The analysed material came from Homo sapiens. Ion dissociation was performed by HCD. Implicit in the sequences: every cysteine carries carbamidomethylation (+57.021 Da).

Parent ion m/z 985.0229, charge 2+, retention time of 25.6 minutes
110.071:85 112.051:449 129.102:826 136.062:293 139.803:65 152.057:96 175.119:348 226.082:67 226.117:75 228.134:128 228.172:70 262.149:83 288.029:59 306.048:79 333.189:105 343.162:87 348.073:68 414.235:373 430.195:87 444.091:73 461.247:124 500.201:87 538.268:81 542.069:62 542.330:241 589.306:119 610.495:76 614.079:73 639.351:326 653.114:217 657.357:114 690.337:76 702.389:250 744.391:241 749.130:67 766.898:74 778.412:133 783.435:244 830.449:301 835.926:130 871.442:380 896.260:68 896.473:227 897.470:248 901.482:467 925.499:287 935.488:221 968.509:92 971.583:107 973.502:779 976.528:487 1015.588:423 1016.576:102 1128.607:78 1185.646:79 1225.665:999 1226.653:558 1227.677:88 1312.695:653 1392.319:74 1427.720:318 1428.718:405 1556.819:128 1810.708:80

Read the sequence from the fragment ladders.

A precursor at m/z 985.0229 with charge 2+ means a neutral mass of 1968.031 Da.

y series from the C-terminal end, starting value H2O + H+ (19.018):
y1 175.119: +156.101 = R
y2 262.149: +87.030 = S
y3 333.189: +71.040 = A
y4 461.247: +128.058 = Q
y5 589.306: +128.059 = Q
y6 702.389: +113.083 = L/I
y7 830.449: +128.060 = Q
y8 901.482: +71.033 = A
y10 1128.607: +227.125 = maybe A + R, or L/I + N, or Q + V; order not shown
y11 1225.665: +97.058 = P
y12 1312.695: +87.030 = S
y13 1427.720: +115.025 = D
Step from the last y ion to MH+: 541.32 = a stretch of undetermined residues

b ladder as read from the N-terminus, with a proton (1.007) as the base:
b2 228.172: +227.165 = maybe K + V; order not shown
b 414.235: +186.063 = maybe W, or A + D, or E + G; order not shown
b 542.330: +128.095 = K
b 657.357: +115.027 = D
b 744.391: +87.034 = S

These singly charged ions give only part of the sequence: {227.165}{186.063}KDSP{227.125}AQLQQASR. L = Leu or Ile.

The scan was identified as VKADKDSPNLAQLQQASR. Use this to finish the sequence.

VK weighs 227.163, for the gap of 227.165.
AD weighs 186.064, for the gap of 186.063.
NL weighs 227.127, for the gap of 227.125.
The whole peptide comes to 1968.039 Da, against 1968.031 measured.

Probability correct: 99%
Matched peaks: y11 1225.67, y12 1312.70, y8 901.48, y13 iso1 1428.72, y16^2 871.44, b4 414.24, y1 175.12, b6-H2O 639.35, y13 1427.72, y7 830.45, y6 702.39, b7 744.39, b5 542.33, y17^2 935.49, y14^2 778.41, y15^2 835.93, NL internal 228.13, y4 461.25, y5 589.31, b6 657.36, y3 333.19, ADKD internal 430.20, y2 262.15, y10 1128.61, b2 228.17